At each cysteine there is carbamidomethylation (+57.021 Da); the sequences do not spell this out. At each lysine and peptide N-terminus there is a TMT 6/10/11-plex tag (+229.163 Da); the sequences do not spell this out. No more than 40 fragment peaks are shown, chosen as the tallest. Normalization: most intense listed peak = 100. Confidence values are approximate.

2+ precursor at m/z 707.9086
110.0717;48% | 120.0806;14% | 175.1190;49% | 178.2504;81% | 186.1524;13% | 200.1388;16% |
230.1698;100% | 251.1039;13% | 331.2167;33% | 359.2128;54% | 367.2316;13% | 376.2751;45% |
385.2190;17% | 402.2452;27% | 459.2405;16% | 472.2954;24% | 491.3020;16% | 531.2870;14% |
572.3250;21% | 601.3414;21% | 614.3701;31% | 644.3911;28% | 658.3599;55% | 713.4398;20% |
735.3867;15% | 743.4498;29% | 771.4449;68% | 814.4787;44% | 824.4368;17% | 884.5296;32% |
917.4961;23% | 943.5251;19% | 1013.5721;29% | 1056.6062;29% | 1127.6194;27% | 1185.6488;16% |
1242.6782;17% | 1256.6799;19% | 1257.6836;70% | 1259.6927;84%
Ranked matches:
1. EIEGLLENIR | 99%
Modifications: only the fixed ones | Calculated mass: 1413.8030 Da | Bond coverage: 9 of 9 | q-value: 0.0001 | Protein match: Kinesin-like protein KIF3A (KIF3A, Q9Y496) | Protein positions: 570-579 | Measured neutral mass: 1413.803 Da | Residues the ladder does not order: none
Labelled peaks: 175.1190 y1; 230.1698 cleaved tag; 331.2167 a1; 359.2128 b1; 385.2190 y3-17; 402.2452 y3; 472.2954 b2; 531.2870 y4; 601.3414 b3; 658.3599 b4; 743.4498 a5; 771.4449 b5; 814.4787 y7; 884.5296 b6; 943.5251 y8; 1013.5721 b7; 1056.6062 y9; 1127.6194 b8

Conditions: Derived from Homo sapiens. The sample was digested using trypsin. The experiment used Q Exactive as its mass spectrometer.